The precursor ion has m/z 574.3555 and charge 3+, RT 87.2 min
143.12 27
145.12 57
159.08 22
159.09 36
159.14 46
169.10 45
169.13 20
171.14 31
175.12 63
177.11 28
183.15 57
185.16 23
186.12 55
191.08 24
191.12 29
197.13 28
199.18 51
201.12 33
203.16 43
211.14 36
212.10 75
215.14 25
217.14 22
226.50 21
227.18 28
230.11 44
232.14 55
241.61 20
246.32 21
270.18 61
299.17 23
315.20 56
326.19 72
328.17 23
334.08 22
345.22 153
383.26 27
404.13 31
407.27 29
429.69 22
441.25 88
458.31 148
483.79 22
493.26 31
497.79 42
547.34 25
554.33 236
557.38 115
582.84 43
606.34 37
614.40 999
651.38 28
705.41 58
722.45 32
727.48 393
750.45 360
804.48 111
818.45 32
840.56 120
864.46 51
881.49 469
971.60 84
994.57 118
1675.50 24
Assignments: 614.40 is y6 | 881.49 is b8 | 727.48 is y7 | 750.45 is b7 | 554.33 is b5 | 345.22 is y3 | 458.31 is y4 | 840.56 is y8 | 994.57 is b9 | 557.38 is y5 | 441.25 is b4 | 971.60 is y9 | 326.19 is b6++ | 175.12 is y1 | 270.18 is int(LGV) | 183.15 is int(PI-CO) | 232.14 is y2 | 864.46 is b8-NH3 | 199.18 is int(IL-CO) | 582.84 is b11++ | 497.79 is b9++ | 211.14 is int(PI) | 722.45 is a7 | 407.27 is int(PIPV) | 651.38 is b6 | 227.18 is int(IL) | 197.13 is int(PV) | 383.26 is int(ILGV) | 328.17 is int(PVM) | 159.08 is b2 | 169.13 is int(PV-CO)
Suggested sequence: SAK(cam)PIPVMILGVLIGR
Match confidence: 60%
Runners-up: (cam)-SAKPIPVMILGVLIGR [10%]; another sequence or form [30%]

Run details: In terms of species, the sample is from Drosophila melanogaster. The protease used was trypsin. The instrument was Orbitrap Eclipse, and the fragmentation method was HCD.